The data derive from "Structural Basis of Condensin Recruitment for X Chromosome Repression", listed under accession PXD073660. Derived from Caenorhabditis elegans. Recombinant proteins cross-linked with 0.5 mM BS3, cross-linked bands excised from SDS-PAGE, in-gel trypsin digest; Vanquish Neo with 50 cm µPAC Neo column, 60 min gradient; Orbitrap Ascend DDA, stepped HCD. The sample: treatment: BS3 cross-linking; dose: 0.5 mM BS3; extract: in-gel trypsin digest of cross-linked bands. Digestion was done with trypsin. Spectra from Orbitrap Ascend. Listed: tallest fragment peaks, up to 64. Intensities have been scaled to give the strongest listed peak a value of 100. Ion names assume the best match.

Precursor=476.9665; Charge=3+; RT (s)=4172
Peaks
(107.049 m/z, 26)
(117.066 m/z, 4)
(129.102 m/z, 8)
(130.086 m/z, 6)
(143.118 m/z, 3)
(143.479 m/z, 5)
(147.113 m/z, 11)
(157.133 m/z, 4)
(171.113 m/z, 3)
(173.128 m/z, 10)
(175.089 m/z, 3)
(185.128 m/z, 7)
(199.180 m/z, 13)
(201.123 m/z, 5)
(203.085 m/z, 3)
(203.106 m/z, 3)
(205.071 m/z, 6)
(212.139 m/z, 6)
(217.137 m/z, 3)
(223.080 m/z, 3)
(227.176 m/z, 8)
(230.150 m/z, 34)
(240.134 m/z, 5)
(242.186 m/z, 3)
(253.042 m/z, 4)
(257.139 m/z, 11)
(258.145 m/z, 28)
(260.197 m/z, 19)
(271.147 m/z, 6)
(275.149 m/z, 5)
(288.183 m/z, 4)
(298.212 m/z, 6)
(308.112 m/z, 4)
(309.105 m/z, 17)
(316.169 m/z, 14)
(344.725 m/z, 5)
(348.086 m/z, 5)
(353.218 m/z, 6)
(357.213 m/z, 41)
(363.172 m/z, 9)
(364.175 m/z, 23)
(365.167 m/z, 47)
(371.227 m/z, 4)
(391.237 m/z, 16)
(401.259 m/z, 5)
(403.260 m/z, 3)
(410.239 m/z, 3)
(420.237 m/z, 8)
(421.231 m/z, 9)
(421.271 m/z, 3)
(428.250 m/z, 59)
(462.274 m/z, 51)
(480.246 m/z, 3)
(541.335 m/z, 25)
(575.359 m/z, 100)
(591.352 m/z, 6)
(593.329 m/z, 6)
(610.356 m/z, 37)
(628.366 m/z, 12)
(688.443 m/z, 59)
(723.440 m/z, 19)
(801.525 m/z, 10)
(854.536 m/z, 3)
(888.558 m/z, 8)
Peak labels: {"117.066": "a1", "129.102": "y1-H2O", "130.086": "y1-NH3", "143.118": "VA-CO internal", "147.113": "y1", "157.133": "AL-CO internal", "171.113": "VA internal", "173.128": "LS-CO internal", "175.089": "AM-CO internal", "185.128": "AL internal", "199.180": "LI-CO internal", "201.123": "LS internal", "203.085": "AM internal", "227.176": "LI internal", "230.150": "a2", "240.134": "b2-H2O", "242.186": "y2-H2O", "258.145": "b2", "260.197": "y2", "288.183": "y5^2", "298.212": "ILA internal", "316.169": "LAM internal", "344.725": "y6^2", "357.213": "b3", "371.227": "VALS internal", "391.237": "y3", "410.239": "b4-H2O", "428.250": "b4", "462.274": "y4", "541.335": "b5", "575.359": "y5", "610.356": "b6-H2O", "628.366": "b6", "688.443": "y6", "723.440": "b7-H2O", "801.525": "y7", "854.536": "b8", "888.558": "y8"}
Proposed peptide: (+57.02)-SLVALSLILAMLK (leaning)
Precursor neutral mass: 1427.878 Da